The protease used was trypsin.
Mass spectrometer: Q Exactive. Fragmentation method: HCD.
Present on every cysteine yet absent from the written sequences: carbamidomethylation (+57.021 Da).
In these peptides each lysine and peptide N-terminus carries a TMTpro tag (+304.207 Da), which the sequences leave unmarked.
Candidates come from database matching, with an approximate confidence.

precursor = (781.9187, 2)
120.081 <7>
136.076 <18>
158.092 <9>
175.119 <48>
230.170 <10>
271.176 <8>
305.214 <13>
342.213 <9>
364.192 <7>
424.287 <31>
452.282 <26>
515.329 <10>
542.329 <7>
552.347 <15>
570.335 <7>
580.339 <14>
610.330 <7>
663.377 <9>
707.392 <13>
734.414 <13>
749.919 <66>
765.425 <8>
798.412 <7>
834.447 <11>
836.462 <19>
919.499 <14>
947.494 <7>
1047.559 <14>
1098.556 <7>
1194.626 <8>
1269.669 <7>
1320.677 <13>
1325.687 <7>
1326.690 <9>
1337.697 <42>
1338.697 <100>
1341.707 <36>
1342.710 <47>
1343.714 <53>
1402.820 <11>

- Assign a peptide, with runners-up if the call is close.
  FQM[Oxidation]AYSNLLR [confident]

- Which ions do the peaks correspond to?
  120.081 (imm(F)), 136.076 (imm(Y)), 158.092 (y1-NH3), 175.119 (y1), 271.176 (y2-NH3), 305.214 (tag ion), 424.287 (a1), 452.282 (b1), 515.329 (y4), 552.347 (a2), 580.339 (b2), 663.377 (b3-CH4SO), 734.414 (b4-CH4SO), 749.919 (precursor-CH4SO(2+)), 765.425 (y6), 798.412 (b4), 836.462 (y7), 919.499 (y8-CH4SO), 1047.559 (y9-CH4SO), 1098.556 (b7-CH4SO)

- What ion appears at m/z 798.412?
  The ion b4 accounts for m/z 798.412: the first 4 residues (FQMA), charge 1+.

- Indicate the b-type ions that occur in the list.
  b1, b2 and b4.

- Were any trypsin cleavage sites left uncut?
  None present.